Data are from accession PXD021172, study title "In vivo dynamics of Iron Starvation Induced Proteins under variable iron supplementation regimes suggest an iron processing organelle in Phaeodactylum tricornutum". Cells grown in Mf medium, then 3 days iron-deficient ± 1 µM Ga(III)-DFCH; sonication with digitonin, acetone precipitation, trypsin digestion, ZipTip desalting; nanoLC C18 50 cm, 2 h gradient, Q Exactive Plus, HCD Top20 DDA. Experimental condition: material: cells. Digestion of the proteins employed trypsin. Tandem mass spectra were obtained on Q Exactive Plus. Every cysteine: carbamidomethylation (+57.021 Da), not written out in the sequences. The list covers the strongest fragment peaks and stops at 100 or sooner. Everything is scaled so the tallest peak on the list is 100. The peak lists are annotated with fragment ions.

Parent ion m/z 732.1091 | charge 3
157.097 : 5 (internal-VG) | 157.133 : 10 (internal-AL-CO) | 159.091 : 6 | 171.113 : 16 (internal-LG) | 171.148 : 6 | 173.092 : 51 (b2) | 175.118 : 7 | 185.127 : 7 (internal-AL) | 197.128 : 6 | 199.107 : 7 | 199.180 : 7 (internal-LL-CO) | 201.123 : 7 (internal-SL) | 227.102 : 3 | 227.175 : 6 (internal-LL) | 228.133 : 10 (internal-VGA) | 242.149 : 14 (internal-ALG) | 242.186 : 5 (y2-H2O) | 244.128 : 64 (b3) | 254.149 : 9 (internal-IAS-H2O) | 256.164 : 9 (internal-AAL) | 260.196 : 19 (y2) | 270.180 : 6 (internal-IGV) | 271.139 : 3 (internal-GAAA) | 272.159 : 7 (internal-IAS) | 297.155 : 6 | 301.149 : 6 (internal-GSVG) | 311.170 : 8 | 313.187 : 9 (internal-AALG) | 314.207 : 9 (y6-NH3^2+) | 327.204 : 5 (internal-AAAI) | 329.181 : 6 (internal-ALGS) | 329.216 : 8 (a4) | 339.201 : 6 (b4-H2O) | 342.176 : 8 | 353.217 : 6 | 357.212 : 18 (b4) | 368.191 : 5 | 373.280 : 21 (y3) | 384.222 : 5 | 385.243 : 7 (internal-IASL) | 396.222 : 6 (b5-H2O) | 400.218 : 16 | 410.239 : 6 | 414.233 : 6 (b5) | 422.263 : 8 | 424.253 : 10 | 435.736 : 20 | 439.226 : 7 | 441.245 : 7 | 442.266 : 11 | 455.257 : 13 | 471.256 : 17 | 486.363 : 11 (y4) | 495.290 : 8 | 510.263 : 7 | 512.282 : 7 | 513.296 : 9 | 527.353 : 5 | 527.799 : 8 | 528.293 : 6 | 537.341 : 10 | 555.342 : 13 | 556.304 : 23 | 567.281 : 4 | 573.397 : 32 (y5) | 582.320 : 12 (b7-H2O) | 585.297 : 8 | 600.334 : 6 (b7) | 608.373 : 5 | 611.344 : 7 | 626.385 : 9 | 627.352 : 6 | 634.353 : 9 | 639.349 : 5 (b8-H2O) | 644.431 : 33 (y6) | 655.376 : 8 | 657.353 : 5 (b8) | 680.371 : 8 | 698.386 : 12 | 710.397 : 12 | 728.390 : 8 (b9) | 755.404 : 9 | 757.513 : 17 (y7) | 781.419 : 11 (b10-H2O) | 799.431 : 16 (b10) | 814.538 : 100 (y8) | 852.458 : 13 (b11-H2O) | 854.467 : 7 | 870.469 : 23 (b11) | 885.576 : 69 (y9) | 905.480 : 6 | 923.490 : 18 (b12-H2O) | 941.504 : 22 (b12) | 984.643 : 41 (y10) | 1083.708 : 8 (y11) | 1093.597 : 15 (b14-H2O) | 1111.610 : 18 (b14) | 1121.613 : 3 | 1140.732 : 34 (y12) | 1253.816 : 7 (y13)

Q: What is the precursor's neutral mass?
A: 2193.305 Da, i.e. (m/z − 1.00728) × 3.

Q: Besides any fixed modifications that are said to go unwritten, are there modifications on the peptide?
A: No modifications to list.

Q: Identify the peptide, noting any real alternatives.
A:
1. TAALGSVGAAAAIGVVAGIASLLLK (very high, 98%)

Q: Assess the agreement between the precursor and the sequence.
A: Theoretical m/z = 732.1105, thus error = -1.9 ppm.

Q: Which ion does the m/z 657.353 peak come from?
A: m/z 657.353 is identified as b8, representing the first 8 residues (TAALGSVG), charge 1+.

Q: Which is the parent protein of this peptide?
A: Uncharacterized protein (PTTT1_LOCUS36367, A0A8J9SDW1), residues 37 to 61.